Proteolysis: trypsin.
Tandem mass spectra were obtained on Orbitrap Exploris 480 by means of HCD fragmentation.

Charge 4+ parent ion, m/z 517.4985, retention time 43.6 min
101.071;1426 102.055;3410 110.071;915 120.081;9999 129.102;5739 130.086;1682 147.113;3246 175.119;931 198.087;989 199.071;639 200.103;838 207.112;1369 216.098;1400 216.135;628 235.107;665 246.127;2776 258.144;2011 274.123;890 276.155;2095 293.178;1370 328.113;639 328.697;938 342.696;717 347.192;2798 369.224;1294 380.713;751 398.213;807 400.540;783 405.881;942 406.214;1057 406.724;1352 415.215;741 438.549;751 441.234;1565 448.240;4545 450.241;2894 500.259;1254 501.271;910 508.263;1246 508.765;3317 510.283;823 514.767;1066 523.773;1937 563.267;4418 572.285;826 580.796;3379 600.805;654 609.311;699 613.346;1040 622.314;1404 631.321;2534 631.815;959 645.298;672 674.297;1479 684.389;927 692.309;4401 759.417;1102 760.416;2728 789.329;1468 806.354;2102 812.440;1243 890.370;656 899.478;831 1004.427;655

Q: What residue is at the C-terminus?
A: K = lysine.

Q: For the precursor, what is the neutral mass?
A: 2065.965 Da, from (m/z − 1.00728) × 4.

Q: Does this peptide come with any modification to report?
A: No.

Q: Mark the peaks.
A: y1+ = 147.11; y2+ = 276.16; y3+ = 347.19; y4+ = 448.24; y5+ = 563.27; y6+ = 692.31; y7+ = 806.35; b2+ = 216.14; b4+ = 500.26; b5+ = 613.35; b6+ = 684.39; b6++ = 342.70; b7+ = 812.44; b7++ = 406.72; b8+ = 899.48; b8++ = 450.24; b9++ = 523.77; b10++ = 580.80; b11++ = 631.32; y1-H2O+ = 129.10; y1-NH3+ = 130.09; y2-H2O+ = 258.14; y6-H2O+ = 674.30; y7-NH3+ = 789.33; y8-NH3+ = 890.37; y9-NH3+ = 1004.43; b7-NH3++ = 398.21; b8-H2O++ = 441.23; b9-H2O++ = 514.77; b10-NH3++ = 572.29; b11-H2O++ = 622.31; int. QS-H2O = 198.09; int. AQ = 200.10; int. SF-CO = 207.11; int. QS = 216.10; int. SF = 235.11; Q immonium = 101.07; E immonium = 102.06; H immonium = 110.07; F immonium = 120.08

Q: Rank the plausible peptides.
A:
#1 SKHFLAQSFNTNEDTAEK - confident